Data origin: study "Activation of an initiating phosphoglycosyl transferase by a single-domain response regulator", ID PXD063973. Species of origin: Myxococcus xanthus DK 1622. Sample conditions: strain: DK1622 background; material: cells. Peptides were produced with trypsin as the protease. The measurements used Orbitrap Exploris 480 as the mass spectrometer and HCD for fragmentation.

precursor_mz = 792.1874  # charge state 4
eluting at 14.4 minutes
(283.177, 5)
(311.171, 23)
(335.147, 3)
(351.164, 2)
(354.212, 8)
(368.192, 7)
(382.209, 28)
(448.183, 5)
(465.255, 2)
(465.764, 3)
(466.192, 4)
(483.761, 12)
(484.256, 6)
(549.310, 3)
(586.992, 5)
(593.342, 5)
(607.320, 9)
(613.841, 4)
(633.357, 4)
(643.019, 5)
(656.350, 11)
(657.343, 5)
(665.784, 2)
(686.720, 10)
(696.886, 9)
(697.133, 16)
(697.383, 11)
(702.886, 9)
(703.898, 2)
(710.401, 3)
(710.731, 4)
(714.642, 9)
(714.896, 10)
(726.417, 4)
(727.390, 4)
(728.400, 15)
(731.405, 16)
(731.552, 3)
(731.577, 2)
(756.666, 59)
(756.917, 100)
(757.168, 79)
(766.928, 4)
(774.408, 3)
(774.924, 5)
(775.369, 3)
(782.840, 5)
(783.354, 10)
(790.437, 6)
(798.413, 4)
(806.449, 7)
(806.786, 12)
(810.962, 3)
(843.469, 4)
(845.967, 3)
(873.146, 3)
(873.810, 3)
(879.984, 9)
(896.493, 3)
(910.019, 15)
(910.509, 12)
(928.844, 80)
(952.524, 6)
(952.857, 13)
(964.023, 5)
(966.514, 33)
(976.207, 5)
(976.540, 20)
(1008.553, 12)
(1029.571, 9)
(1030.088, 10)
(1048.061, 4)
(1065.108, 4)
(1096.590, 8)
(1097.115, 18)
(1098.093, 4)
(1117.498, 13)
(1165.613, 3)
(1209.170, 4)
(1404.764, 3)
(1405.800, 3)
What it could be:
1) AAPAAPAAQPKPPAPAPEKPAAAKPAAAPAQAGGR (confidence 0.90)
Molecular formula: C141H229N43O40
Monoisotopic mass: 3164.7207 Da
Mass error: -0.1 ppm
Cleavages seen: 16 of 34
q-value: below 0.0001
Order not fixed by the main ion series: A7-Q9, P10-K11, P13-A14, P15-A16, P17-E18, P20-K24, P25-A26, P29-R35
Ion assignments: 756.917 is y33⁴⁺ M+1 | 928.844 is y30³⁺ | 757.168 is y33⁴⁺ M+2 | 756.666 is y33⁴⁺ | 966.514 is y11 | 382.209 is b5 | 311.171 is b4 | 731.405 is y24³⁺ | 952.857 is y31³⁺ M+1 | 483.761 is y11²⁺ | 1008.553 is y33³⁺ | 806.786 is y26³⁺ M+1 | 656.350 is y7 | 702.886 is y16²⁺ | 879.984 is y19²⁺ | 354.212 is a5 | 1096.590 is y24²⁺ | 368.192 is int(PAAQ) | 806.449 is y26³⁺ | 952.524 is y31³⁺ | 586.992 is y19³⁺ | 976.207 is y32³⁺ | 593.342 is int(PAAQPK) | 643.019 is y21³⁺ | 964.023 is y21²⁺ | 283.177 is a4 | 727.390 is y8 | 766.928 is y17²⁺ | 1209.170 is y26²⁺ | 1048.061 is y23²⁺ | 798.413 is y9 | 1404.764 is y16 | 896.493 is y29³⁺